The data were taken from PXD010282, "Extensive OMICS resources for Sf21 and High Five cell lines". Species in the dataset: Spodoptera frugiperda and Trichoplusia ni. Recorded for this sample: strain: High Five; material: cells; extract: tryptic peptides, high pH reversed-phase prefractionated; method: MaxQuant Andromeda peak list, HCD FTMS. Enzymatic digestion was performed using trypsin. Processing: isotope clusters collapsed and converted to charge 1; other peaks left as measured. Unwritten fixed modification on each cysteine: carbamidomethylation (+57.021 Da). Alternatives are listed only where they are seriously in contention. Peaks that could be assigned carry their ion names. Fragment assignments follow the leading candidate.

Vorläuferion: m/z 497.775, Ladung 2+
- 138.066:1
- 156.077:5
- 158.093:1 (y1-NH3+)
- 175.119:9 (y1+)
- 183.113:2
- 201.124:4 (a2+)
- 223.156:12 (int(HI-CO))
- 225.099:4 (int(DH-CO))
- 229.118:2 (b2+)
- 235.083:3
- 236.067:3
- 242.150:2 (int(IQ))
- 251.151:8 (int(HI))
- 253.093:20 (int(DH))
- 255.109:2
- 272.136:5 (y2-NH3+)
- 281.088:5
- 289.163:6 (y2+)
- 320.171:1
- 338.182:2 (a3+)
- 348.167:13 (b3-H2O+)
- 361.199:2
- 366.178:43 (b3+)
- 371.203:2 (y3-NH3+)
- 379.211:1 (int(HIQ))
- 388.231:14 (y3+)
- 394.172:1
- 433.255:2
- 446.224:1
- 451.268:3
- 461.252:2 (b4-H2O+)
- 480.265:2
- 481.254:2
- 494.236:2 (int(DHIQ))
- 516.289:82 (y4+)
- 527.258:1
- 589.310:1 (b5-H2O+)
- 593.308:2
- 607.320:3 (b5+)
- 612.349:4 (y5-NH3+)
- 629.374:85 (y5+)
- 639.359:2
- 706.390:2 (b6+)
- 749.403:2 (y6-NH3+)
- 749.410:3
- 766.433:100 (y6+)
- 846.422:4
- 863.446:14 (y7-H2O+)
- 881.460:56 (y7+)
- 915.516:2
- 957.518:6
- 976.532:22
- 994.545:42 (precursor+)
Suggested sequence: IDHIQVNR - 99%
Formula: C42H71N15O13
Calculated monoisotopic mass: 993.5356 Da
Intensity explained: 88%
Backbone bonds with an ion: 7 of 7
Precursor neutral mass: 993.535 Da
Residues whose order the peaks leave open: none